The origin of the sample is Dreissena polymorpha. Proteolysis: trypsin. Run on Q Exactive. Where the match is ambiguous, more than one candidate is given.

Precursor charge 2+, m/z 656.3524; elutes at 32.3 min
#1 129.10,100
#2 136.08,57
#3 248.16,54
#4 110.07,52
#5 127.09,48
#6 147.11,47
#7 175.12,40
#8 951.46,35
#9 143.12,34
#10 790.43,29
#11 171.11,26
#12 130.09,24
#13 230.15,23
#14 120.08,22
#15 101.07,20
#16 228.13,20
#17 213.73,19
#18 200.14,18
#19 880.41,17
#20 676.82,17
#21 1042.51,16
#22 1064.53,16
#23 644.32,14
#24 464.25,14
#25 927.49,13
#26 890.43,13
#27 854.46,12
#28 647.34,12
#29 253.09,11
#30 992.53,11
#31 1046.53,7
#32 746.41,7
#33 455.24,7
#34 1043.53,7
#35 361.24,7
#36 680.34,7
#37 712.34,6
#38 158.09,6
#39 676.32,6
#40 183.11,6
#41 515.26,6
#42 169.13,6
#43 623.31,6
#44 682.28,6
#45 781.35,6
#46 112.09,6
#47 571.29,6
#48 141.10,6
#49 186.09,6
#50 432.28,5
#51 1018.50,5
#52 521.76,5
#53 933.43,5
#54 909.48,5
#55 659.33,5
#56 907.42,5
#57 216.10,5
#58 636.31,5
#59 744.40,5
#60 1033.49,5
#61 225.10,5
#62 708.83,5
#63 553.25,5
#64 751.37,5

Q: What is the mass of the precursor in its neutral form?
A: 1310.690 Da [(m/z − 1.00728) × 2].

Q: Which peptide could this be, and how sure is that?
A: GLVDHTQEAITK (0.90)

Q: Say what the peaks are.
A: {"129.10": "y1-H2O", "248.16": "y2", "110.07": "imm(H)", "147.11": "y1", "951.46": "b9", "143.12": "a2", "790.43": "y7", "171.11": "b2", "130.09": "y1-NH3", "230.15": "y2-H2O", "101.07": "imm(Q)", "880.41": "b8", "1042.51": "y9", "1064.53": "b10", "464.25": "y8++", "927.49": "y8", "647.34": "prec-H2O++", "253.09": "int. DH", "1046.53": "b10-H2O", "455.24": "y8-H2O++", "361.24": "y3", "623.31": "b6", "571.29": "y10++", "432.28": "y4", "521.76": "y9++", "933.43": "b9-H2O", "909.48": "y8-H2O", "225.10": "int. DH-CO", "751.37": "b7"}

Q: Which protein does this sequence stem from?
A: Peroxidase (DPMN_172076, A0A9D4E0B5), residues 265 to 276.

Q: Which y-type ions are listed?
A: y1, y2, y3, y4, y7, y8, y9 and y10.

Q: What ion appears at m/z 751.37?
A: The identity of the m/z 751.37 peak is b7: the first 7 residues (GLVDHTQ), charge 1+.